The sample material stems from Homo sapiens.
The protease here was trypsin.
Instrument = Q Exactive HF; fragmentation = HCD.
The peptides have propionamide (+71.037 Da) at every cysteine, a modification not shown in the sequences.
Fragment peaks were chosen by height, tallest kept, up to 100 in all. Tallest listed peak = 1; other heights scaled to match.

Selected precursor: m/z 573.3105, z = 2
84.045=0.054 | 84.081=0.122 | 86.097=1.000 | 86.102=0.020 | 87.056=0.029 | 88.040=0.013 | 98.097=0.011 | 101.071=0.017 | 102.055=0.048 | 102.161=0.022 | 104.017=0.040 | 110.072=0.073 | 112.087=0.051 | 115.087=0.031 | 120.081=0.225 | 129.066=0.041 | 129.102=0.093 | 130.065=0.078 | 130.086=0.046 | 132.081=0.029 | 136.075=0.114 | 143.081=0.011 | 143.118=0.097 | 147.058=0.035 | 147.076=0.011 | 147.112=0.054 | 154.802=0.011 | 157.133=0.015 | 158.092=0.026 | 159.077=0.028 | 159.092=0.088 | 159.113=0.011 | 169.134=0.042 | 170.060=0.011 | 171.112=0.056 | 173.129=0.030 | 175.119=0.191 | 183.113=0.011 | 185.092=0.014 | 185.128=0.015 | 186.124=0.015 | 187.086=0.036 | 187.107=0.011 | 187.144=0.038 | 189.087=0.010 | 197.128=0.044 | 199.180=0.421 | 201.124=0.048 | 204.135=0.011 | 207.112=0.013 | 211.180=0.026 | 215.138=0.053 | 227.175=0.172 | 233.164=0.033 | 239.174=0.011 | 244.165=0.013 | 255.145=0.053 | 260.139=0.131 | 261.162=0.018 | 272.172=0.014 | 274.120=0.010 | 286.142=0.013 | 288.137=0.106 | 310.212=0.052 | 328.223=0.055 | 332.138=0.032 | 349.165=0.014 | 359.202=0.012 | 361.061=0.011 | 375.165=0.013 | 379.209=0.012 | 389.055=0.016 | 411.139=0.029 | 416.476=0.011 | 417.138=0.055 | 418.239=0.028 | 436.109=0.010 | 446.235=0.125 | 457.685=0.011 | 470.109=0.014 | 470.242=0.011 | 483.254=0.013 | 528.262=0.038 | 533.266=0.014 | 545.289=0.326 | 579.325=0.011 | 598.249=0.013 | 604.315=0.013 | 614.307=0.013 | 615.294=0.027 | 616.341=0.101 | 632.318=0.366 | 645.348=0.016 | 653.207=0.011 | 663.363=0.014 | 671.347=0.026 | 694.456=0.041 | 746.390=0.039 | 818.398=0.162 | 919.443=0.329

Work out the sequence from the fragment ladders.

The neutral mass calculated from the precursor m/z 573.3105 and charge 2+ is 1144.606 Da.

Reading the y ions from the C-terminus, with water plus a proton (19.018) as the start:
y1 175.119: +156.101 = R
y2 349.165: +174.046 = C(+71.04)
y4 545.289: +196.124 = possibly P + V
y5 632.318: +87.029 = S
y6 818.398: +186.080 = W
y7 919.443: +101.045 = T
From the end of the y ladder to the whole peptide (MH+): 226.17 = a gap consistent with L/I + L/I

The b ladder begins at 1.007 (a proton) and is read from the N-terminus:
b2 227.175: +226.168 = a gap consistent with L/I + L/I
b3 328.223: +101.048 = T

Putting the steps together: [226.168 Da]TWS[196.124 Da]CR. This is not a full sequence.

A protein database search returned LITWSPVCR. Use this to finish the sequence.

- LI: calculated 226.168, observed 226.168
- PV: calculated 196.121, observed 196.124
Total: 1144.606 Da calculated, 1144.606 Da from the precursor.

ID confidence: 99%
Fragment ions: imm L/I = 86.097; a2 = 199.180; y5 = 632.318; y7 = 919.443; y4 = 545.289; y1 = 175.119; b2 = 227.175; y6 = 818.398; internal TW-CO = 260.139; internal TW = 288.137; imm W = 159.092; b3 = 328.223; internal IT = 215.138; b3-H2O = 310.212; imm R-NH3 = 112.087; internal PV = 197.128; internal PV-CO = 169.134; internal IT-CO = 187.144; y4-NH3 = 528.262; y2-NH3 = 332.138; y5-NH3 = 615.294; y1-NH3 = 158.092; y2 = 349.165; internal SP = 185.092; y5-H2O = 614.307; internal TWS = 375.165; internal WSPV = 470.242; internal WS = 274.120